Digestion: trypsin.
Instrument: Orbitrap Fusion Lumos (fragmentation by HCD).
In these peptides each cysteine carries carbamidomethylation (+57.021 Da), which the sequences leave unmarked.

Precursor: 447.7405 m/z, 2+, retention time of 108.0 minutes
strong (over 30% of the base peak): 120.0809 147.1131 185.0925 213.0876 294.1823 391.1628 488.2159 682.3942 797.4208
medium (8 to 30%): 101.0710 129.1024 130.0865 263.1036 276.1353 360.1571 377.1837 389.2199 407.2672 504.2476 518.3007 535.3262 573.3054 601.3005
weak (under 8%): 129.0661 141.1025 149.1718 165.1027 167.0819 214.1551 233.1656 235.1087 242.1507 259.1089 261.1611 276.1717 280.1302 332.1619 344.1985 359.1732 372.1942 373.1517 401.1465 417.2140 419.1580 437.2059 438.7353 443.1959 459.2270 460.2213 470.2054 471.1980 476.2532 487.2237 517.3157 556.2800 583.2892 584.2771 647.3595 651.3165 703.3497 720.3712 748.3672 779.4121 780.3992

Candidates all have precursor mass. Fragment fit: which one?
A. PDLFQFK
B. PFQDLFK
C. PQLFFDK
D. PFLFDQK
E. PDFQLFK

PDFQLFK, option E. The counts of b and y ions that match are 7 for A, 7 for B, 4 for C, 3 for D and 11 for E.

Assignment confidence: confident, 99%
Assigned peaks: {"imm(Q)": 101.0710, "imm(F)": 120.0809, "y1-H2O": 129.1024, "y1-NH3": 130.0865, "y1": 147.1131, "a2": 185.0925, "b2": 213.0876, "int(QL-CO)": 214.1551, "int(LF-CO)": 233.1656, "int(DF-CO)": 235.1087, "int(QL)": 242.1507, "int(LF)": 261.1611, "int(DF)": 263.1036, "int(FQ)": 276.1353, "y2-H2O": 276.1717, "y2": 294.1823, "a3": 332.1619, "b3": 360.1571, "int(FQL)": 389.2199, "int(DFQ)": 391.1628, "y3": 407.2672, "parent-H2O²⁺": 438.7353, "a4": 460.2213, "b4-H2O": 470.2054, "b4": 488.2159, "int(DFQL)": 504.2476, "y4-H2O": 517.3157, "y4-NH3": 518.3007, "y4": 535.3262, "a5": 573.3054, "b5-H2O": 583.2892, "b5-NH3": 584.2771, "b5": 601.3005, "y5": 682.3942, "a6": 720.3712, "b6": 748.3672, "y6-H2O": 779.4121, "y6-NH3": 780.3992, "y6": 797.4208}